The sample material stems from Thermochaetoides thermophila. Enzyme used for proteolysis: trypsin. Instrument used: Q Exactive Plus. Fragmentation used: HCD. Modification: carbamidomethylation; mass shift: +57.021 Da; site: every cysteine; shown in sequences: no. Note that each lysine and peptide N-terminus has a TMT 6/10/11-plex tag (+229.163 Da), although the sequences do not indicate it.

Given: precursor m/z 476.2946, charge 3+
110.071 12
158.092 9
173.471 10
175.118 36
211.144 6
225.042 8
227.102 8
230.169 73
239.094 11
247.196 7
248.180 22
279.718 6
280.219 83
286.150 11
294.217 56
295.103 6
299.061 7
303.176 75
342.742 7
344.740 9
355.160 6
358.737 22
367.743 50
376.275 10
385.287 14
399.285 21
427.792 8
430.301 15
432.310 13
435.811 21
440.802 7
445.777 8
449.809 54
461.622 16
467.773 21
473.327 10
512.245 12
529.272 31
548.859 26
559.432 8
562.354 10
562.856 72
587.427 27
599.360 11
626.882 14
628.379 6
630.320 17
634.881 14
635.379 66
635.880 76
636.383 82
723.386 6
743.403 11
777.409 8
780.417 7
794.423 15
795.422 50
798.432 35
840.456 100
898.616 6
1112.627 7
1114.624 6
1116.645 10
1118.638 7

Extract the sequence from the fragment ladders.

From precursor m/z 476.2946 and charge 3+, the neutral mass comes to 1425.862 Da.

y ions in order from the C-terminus, measured from water plus a proton (19.018):
y1 175.118: +156.100 = R
y2 303.176: +128.058 = Q
y4 529.272: +226.096 = perhaps E + P (order unknown)
y5 630.320: +101.048 = T
y6 743.403: +113.083 = L/I
y7 840.456: +97.053 = P
MH+ - last y ion: 586.41 = K(+229.16) with the terminal +229.16

b ions, from the N-terminus, starting at a proton (1.007):
b1 587.427: +586.420 = K(+229.16) with the terminal +229.16
b? 898.616: +311.189 = a gap of unknown composition

From these steps alone: KPLT(226.096 Da)QR. L stands for leucine or isoleucine, which have the same mass.

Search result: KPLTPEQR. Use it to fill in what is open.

Gap 226.096 -> PE (226.095)
Calculated mass 1425.871 Da; observed 1425.862 Da.

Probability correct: 99%
Peak labels: 158.092 y1-NH3; 175.118 y1; 230.169 whole tag; 286.150 y2-NH3; 294.217 b1^2+; 303.176 y2; 342.742 b2^2+; 355.160 int PEQ; 399.285 b3^2+; 440.802 b4-H2O^2+; 449.809 b4^2+; 512.245 y4-NH3; 529.272 y4; 559.432 a1; 562.856 b6^2+; 587.427 b1; 626.882 b7^2+; 630.320 y5; 743.403 y6; 840.456 y7; 898.616 b4